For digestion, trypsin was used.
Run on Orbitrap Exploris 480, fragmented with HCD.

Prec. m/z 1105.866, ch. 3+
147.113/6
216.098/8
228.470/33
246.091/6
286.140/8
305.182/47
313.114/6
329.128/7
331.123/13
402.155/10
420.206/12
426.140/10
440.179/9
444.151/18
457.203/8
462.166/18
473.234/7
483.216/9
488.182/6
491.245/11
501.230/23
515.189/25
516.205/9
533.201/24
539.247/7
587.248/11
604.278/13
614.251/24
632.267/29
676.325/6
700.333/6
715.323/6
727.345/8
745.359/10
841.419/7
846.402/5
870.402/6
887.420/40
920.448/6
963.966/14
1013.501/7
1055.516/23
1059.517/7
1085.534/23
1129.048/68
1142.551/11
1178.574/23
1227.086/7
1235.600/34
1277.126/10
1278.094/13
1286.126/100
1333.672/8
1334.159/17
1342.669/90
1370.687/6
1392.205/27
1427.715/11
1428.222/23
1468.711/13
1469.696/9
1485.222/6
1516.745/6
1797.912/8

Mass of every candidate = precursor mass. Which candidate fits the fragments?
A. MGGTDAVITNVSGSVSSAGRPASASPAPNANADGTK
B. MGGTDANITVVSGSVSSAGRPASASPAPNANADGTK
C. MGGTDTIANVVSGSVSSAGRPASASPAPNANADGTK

Which one? A, MGGTDAVITNVSGSVSSAGRPASASPAPNANADGTK.

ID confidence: confident
Identified fragments: y1 at 147.113, int(TN) at 216.098, b3 at 246.091, int(DAV) at 286.140, y3 at 305.182, b4-H2O at 329.128, int(GGTD) at 331.123, y4 at 420.206, b5-H2O at 444.151, b5 at 462.166, y5-H2O at 473.234, y5 at 491.245, b6-H2O at 515.189, b6 at 533.201, a7 at 604.278, b7-H2O at 614.251, b7 at 632.267, y7 at 676.325, b8-H2O at 727.345, b8 at 745.359, y18(2+) at 841.419, b9 at 846.402, y9-NH3 at 870.402, y9 at 887.420, y20(2+) at 920.448, y21(2+) at 963.966, y22(2+) at 1013.501, y11 at 1055.516, b11 at 1059.517, y24(2+) at 1085.534, y25(2+) at 1129.048, y12 at 1142.551, y26(2+) at 1178.574, y27-NH3(2+) at 1227.086, y27(2+) at 1235.600, y28-H2O(2+) at 1277.126, y28(2+) at 1286.126, y29-H2O(2+) at 1333.672, y29-NH3(2+) at 1334.159, y29(2+) at 1342.669, y30(2+) at 1392.205, y31(2+) at 1427.715, y31(2+) M+1 at 1428.222, y16 at 1468.711, y32(2+) at 1485.222